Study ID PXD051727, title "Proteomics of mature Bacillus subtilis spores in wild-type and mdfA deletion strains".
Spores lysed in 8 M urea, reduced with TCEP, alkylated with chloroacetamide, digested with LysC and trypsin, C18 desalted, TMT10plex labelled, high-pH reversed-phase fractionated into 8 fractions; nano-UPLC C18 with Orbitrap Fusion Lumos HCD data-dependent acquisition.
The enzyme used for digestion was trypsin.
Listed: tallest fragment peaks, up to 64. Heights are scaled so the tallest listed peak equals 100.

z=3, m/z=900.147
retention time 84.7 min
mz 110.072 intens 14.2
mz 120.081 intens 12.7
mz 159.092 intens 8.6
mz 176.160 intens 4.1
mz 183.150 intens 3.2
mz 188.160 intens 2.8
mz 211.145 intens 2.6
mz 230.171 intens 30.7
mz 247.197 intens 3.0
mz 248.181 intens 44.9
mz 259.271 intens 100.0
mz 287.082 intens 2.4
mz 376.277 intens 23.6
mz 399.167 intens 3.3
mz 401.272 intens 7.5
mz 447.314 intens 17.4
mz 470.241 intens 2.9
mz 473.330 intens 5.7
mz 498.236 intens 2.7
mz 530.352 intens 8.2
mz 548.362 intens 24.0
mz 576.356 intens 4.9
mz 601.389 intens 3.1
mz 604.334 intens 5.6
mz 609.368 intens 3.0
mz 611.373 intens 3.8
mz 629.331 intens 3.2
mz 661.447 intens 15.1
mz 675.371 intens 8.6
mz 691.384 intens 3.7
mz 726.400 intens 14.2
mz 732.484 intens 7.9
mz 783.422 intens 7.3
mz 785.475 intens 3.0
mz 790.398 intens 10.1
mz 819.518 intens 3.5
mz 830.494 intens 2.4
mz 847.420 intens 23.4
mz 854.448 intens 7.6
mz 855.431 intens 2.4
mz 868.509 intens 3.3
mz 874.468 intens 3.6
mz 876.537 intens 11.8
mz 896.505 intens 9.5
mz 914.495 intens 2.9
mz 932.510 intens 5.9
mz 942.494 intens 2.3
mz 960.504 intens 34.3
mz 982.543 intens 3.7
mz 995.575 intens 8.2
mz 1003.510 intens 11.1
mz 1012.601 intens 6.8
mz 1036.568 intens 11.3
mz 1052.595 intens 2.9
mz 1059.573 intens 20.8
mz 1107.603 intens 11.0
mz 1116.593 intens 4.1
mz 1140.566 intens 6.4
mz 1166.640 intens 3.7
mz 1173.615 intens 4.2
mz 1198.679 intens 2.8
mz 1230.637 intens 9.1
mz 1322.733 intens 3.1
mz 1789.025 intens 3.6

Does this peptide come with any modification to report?
Yes, the following: a TMT 6/10/11-plex tag on the N-terminus, oxidation on M2, deamidation on N6, carbamidomethylation on C17 and a TMT 6/10/11-plex tag on K24.

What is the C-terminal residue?
Lysine (K)

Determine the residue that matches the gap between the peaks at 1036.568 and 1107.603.
The step is 71.035; alanine (A) has residue mass 71.037 and matches it.

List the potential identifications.
#1 (tmt)-GM(ox)LGAN(deam)GIVGGGFTLAC(cam)GSALTAK(tmt) | 0.99

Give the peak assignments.
immonium F 120.08
whole tag 230.17
y1+ 376.28
y2+ 447.31
y3-H2O+ 530.35
y3+ 548.36
b4+ 604.33
b5-CH4SO+ 611.37
y4+ 661.45
b5+ 675.37
y12-NH3++ 726.40
y5+ 732.48
y14-NH3++ 783.42
b6+ 790.40
y6+ 819.52
b7+ 847.42
y7+ 876.54
b8-CH4SO+ 896.51
a8+ 932.51
b8-H2O+ 942.49
b8+ 960.50
b9-CH4SO+ 995.58
y8+ 1036.57
b10-CH4SO+ 1052.60
b9+ 1059.57
y9+ 1107.60
b10+ 1116.59
b12-CH4SO+ 1166.64
b11+ 1173.62
b12+ 1230.64